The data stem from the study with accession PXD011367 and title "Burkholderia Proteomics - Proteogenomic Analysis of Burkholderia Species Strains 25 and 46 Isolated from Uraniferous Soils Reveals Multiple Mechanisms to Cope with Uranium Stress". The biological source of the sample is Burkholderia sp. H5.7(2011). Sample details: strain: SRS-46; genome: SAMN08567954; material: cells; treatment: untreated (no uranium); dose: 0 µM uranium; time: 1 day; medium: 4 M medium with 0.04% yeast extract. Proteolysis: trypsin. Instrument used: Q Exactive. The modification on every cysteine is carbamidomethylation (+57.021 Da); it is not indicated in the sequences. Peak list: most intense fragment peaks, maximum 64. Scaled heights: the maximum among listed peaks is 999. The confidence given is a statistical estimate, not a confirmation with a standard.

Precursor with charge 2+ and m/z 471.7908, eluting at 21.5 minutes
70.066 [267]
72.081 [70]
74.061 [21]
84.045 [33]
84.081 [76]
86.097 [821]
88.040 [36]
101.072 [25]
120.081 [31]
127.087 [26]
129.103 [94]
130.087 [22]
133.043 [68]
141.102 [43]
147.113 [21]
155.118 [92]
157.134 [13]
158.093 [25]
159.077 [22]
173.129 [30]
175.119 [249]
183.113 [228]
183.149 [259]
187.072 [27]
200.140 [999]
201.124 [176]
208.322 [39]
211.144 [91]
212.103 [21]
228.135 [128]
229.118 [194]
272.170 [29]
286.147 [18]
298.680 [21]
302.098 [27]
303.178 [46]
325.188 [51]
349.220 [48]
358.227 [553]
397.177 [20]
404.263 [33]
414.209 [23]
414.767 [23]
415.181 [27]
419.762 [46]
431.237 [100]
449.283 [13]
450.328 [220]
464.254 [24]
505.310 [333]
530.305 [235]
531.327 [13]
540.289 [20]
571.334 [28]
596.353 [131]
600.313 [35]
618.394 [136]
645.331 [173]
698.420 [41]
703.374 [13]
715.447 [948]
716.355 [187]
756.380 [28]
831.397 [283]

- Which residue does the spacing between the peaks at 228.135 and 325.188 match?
  Taking the difference yields 97.053, in agreement with proline (P), residue mass 97.053.

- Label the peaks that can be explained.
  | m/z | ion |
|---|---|
| 175.12 | y1 |
| 404.26 | y3 |
| 505.31 | y4 |
| 618.39 | y5 |
| 715.45 | y6 |
| 358.23 | y6++ |
| 414.77 | y7++ |
| 228.14 | b2 |
| 325.19 | b3 |
| 158.09 | y1-NH3 |
| 698.42 | y6-NH3 |
| 349.22 | y6-H2O++ |
| 200.14 | a2 |
| 183.15 | int LP-CO |
| 211.14 | int LP |
| 70.07 | imm P |
| 74.06 | imm T |
| 84.08 | imm K-NH3 |
| 86.10 | imm L/I |

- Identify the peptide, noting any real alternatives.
  NLPITTKR
Est. probability: 99%